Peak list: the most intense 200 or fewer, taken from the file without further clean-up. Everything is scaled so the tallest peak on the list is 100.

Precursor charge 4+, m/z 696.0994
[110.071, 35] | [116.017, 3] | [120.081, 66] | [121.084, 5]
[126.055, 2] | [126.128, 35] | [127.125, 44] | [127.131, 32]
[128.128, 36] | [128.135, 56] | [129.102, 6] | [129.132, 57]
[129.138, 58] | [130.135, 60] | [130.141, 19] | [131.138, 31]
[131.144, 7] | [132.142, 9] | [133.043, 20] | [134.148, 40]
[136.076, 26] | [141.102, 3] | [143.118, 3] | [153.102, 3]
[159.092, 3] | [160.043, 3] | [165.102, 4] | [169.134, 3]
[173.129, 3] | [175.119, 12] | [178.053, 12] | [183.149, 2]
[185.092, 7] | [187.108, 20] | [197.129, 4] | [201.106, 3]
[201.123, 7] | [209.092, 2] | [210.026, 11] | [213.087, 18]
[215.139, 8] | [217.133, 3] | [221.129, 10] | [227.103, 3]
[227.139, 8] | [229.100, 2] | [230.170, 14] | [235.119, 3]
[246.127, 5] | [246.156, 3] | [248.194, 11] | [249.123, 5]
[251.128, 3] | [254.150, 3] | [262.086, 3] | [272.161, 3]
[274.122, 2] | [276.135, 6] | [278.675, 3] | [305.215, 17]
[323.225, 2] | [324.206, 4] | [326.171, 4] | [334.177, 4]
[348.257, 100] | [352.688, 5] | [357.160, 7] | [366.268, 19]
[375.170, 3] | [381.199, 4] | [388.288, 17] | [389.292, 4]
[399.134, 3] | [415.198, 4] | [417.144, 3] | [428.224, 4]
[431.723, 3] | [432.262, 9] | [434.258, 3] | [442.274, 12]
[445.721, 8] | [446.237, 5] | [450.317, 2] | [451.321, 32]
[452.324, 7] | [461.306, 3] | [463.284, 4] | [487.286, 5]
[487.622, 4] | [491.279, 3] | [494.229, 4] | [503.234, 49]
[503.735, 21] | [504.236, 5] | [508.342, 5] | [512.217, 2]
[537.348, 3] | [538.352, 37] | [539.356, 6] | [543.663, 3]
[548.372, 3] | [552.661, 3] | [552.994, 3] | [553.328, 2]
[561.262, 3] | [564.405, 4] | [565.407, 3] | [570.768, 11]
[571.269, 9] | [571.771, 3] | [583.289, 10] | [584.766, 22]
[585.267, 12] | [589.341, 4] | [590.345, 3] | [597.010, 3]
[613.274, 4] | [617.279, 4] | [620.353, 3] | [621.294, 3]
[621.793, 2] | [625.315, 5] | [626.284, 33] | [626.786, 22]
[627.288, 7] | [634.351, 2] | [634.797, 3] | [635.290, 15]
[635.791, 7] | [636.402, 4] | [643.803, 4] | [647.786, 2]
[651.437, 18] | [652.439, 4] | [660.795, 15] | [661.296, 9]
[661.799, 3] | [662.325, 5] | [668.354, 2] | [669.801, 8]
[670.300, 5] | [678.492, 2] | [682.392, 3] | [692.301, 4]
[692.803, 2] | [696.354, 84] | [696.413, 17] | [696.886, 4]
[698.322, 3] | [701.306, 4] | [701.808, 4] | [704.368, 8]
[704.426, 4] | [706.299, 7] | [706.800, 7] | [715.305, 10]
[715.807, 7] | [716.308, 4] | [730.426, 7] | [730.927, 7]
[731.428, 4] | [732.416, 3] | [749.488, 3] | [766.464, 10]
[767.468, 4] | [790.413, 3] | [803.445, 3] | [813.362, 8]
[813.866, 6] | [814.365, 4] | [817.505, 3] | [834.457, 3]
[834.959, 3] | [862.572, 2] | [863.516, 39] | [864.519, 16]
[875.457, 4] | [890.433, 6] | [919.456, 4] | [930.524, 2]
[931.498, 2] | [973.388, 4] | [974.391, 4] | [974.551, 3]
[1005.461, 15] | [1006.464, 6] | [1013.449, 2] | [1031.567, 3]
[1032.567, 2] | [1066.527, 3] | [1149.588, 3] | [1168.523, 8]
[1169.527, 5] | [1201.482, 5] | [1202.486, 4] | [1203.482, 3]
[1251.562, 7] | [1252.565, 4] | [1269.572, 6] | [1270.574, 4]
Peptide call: [+304.2071]-HFDGEDYTC[+57.0215]ITFQPDLSK[+304.2071]
Confidence: 0.99
Alternatives: n/a
Calculated mass: 2780.3613 Da; Precursor error: +2.6 ppm; Intensity explained: 64%; Cleavages seen: 15 of 17; Measured neutral mass: 2780.368 Da; Stretches of unproven order: T11-Q13
Annotated peaks: 110.071 H immonium | 120.081 F immonium | 121.084 F immonium 13C | 126.128 reporter | 127.125 reporter | 127.131 reporter | 128.128 reporter | 128.135 reporter | 129.132 reporter | 129.138 reporter | 130.135 reporter | 130.141 reporter | 131.138 reporter | 131.144 reporter | 132.142 reporter | 133.043 C(cam) immonium | 134.148 reporter | 136.076 Y immonium | 173.129 internal LS-CO | 185.092 internal PD-CO | 197.129 internal IT-H2O | 201.123 internal LS | 213.087 internal PD | 215.139 internal IT | 221.129 internal TF-CO | 246.127 internal C[+57.0215]I-CO | 249.123 internal TF | 262.086 internal TC[+57.0215] | 274.122 internal C[+57.0215]I | 276.135 internal FQ | 305.215 intact tag | 326.171 internal PDL | 352.688 b3(2+) | 357.160 internal TC[+57.0215]I-H2O | 375.170 internal TC[+57.0215]I | 381.199 b4(2+) | 432.262 y5(2+) | 442.274 b1 | 445.721 b5(2+) | 451.321 y1 | 452.324 y1 13C | 487.286 y6-H2O(2+) | 494.229 b6-H2O(2+) | 503.234 b6(2+) | 503.735 b6(2+) 13C | 504.236 b6(2+) 13C2 | 538.352 y2 | 539.356 y2 13C | 584.766 b7(2+) | 585.267 b7(2+) 13C | 589.341 b2 | 590.345 b2 13C | 620.353 y8(2+) | 626.284 b8-H2O(2+) | 626.786 b8-H2O(2+) 13C | 627.288 b8-H2O(2+) 13C2 | 635.290 b8(2+) | 635.791 b8(2+) 13C | 651.437 y3 | 652.439 y3 13C | 704.368 b3 | 706.299 b9-H2O(2+) | 706.800 b9-H2O(2+) 13C | 715.305 b9(2+) | 715.807 b9(2+) 13C | 716.308 b9(2+) 13C2 | 766.464 y4 | 767.468 y4 13C | 813.362 b11-H2O(2+) | 813.866 b11-H2O(2+) 13C | 814.365 b11-H2O(2+) 13C2 | 863.516 y5 | 864.519 y5 13C | 890.433 b5 | 974.551 y6-NH3 | 1005.461 b6 | 1006.464 b6 13C | 1168.523 b7 | 1169.527 b7 13C | 1251.562 b8-H2O | 1252.565 b8-H2O 13C | 1269.572 b8 | 1270.574 b8 13C

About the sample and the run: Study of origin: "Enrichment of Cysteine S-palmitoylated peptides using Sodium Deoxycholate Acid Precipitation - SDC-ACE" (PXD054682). The study covers Acyrthosiphon pisum and Mus musculus. The study introduces SDC-ACE, an enrichment method for S-palmitoylated peptides based on their co-precipitation with sodium deoxycholate under acidic conditions. It is applied to mouse brain, to six mouse tissues compared by TMTpro labelling, and to brains of diabetic db/db mice versus wild type. Peptides were generated by digestion with trypsin. Fragmentation was done with HCD.